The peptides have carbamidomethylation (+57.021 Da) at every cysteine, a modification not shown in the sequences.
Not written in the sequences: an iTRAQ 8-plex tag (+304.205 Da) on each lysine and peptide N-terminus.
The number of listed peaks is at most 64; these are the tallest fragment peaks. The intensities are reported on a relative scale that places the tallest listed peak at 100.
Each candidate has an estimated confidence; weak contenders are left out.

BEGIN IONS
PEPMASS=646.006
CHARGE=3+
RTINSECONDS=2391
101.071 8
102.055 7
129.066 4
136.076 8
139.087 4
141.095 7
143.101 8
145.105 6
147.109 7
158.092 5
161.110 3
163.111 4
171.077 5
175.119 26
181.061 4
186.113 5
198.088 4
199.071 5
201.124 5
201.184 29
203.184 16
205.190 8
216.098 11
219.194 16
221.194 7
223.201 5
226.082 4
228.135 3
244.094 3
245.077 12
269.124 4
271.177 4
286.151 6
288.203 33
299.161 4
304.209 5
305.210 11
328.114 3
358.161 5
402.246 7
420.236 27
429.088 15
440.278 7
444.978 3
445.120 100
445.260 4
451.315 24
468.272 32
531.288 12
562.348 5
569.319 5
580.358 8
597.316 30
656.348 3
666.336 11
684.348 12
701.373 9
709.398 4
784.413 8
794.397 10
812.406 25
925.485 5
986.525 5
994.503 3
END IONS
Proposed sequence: YESQLSTNEEK
Certainty: 0.99
Modifications: only the fixed ones
Elemental formula: C69[13C]14H134N20[15N]2O30
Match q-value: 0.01
Measured neutral mass: 1934.996 Da
Order taken from the database: S6-N8
Ions assigned: {"451.315": "y1", "580.358": "y2", "709.398": "y3", "468.272": "b1", "597.316": "b2", "684.348": "b3", "812.406": "b4", "925.485": "b5", "562.348": "y2-H2O", "666.336": "b3-H2O", "794.397": "b4-H2O", "994.503": "b6-H2O", "440.278": "a1", "569.319": "a2", "656.348": "a3", "784.413": "a4", "101.071": "immonium Q", "102.055": "immonium E", "136.076": "immonium Y", "305.210": "whole tag"}

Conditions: Species of origin: Rattus rattus. Experimental condition: material: INS-1E insulinoma cells; strain: INS-1E. Enzymatic digestion was performed using trypsin. Note that the data were acquired on LTQ Orbitrap Velos with HCD fragmentation.